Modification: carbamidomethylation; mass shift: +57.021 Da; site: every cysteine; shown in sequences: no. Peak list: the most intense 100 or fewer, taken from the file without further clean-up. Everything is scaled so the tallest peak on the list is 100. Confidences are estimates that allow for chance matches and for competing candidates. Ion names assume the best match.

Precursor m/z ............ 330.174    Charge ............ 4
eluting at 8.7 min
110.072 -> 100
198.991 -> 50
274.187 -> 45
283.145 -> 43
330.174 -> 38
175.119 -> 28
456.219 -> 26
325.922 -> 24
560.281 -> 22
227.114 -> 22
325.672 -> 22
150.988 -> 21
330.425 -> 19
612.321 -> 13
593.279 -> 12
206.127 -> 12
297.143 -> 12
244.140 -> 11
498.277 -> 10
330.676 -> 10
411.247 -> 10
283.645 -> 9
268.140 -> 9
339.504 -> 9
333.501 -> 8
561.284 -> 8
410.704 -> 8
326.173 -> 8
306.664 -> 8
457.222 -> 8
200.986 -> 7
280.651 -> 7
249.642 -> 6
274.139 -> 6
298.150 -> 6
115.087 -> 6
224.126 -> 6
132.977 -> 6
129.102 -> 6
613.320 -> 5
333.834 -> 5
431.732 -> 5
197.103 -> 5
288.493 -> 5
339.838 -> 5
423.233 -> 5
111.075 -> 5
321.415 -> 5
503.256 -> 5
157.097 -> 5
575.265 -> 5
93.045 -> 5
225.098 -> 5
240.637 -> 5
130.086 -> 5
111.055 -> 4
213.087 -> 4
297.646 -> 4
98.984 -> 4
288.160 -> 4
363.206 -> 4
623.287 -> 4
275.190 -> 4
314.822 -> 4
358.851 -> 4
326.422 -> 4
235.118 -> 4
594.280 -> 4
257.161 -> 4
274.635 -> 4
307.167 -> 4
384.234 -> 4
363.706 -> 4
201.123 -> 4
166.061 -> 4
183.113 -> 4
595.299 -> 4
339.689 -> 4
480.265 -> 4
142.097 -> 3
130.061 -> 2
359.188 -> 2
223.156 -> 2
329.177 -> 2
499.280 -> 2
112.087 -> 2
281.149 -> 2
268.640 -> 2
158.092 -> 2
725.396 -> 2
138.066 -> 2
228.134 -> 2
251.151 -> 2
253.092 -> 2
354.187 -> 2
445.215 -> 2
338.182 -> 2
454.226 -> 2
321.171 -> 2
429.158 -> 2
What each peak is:
175.12	y1
274.19	y2
411.25	y3
206.13	y3^2
498.28	y4
249.64	y4^2
612.32	y5
306.66	y5^2
725.40	y6
363.21	y6^2
431.73	y7^2
288.16	y7^3
358.85	y9^3
244.14	b2
456.22	b4
593.28	b5
297.14	b5^2
410.70	b7^2
274.14	b7^3
454.23	b8^2
158.09	y1-NH3
257.16	y2-NH3
480.27	y4-H2O
240.64	y4-H2O^2
595.30	y5-NH3
298.15	y5-NH3^2
227.11	b2-NH3
575.27	b5-H2O
445.22	b8-H2O^2
325.67	precursor-H2O^4
325.92	precursor-NH3^4
330.17	precursor^4
197.10	int(SH-CO)
213.09	int(PD)
223.16	int(HL-CO)
225.10	int(SH)
228.13	int(LN)
251.15	int(HL)
253.09	int(DH)
110.07	immonium H
112.09	immonium R-NH3
111.08	immonium H M+1
275.19	y2 M+1
297.65	b5^2 M+1
307.17	y5^2 M+1
326.17	precursor-NH3^4 M+1
326.42	precursor-NH3^4 M+2
330.43	precursor^4 M+1
330.68	precursor^4 M+2
359.19	y9^3 M+1
363.71	y6^2 M+1
457.22	b4 M+1
499.28	y4 M+1
594.28	b5 M+1
613.32	y5 M+1
ID: SRPDHLNSHVR
Conf.: 99%
PTMs: none; Elemental formula: C54H88N22O17; Theoretical neutral mass: 1316.6698 Da; Backbone bonds with an ion: 8 of 10; Taxon: Homo sapiens; Precursor neutral mass: 1316.667 Da

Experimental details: The sample under study is from Homo sapiens. Sample details: method: label-free. MS2 fragmentation method: HCD.